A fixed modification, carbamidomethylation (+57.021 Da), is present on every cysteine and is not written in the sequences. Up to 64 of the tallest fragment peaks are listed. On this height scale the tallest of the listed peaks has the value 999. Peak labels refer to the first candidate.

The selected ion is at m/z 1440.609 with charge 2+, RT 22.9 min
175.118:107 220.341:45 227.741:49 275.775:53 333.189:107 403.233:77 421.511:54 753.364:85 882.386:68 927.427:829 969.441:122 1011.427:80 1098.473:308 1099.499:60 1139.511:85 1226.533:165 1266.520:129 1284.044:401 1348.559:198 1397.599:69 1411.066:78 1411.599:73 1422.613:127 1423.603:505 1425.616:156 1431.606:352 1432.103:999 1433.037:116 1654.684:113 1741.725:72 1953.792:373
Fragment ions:
175.118	y1
333.189	y3
927.427	y9
1139.511	y11
1226.533	y12
1284.044	y25(2+)
1348.559	y26(2+)
753.364	b7
882.386	b8
1011.427	b9
1654.684	b16
1741.725	b17
1953.792	b19
1431.606	prec-18(2+)
1432.103	prec-17(2+)
Possible sequences: {"SPEGPREEEAAGGEEESPDSSPHGEASR": 0.90}
Formula: C114H174N36O52 | Calculated monoisotopic mass: 2879.2078 Da | Share of listed intensity explained: 67% | Bonds covered: 10 of 27 | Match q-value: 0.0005 | Protein: Chloride intracellular channel protein 6 (CLIC6, Q96NY7) | Position in protein: 377-404 | Precursor neutral mass: 2879.203 Da | Order not fixed by the main ion series: S1-P2, G4-E7, A10-E16, P18-D19, S20-E25, A26-S27

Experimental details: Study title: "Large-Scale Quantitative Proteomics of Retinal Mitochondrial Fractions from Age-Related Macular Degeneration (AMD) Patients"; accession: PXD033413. The specimen is from Homo sapiens. Sample details: material: retinal pigment epithelium, organelle-enriched fraction; clinical group: no AMD (Minnesota Grading System stage 1). The digesting enzyme was trypsin. The data come from Orbitrap Fusion Lumos.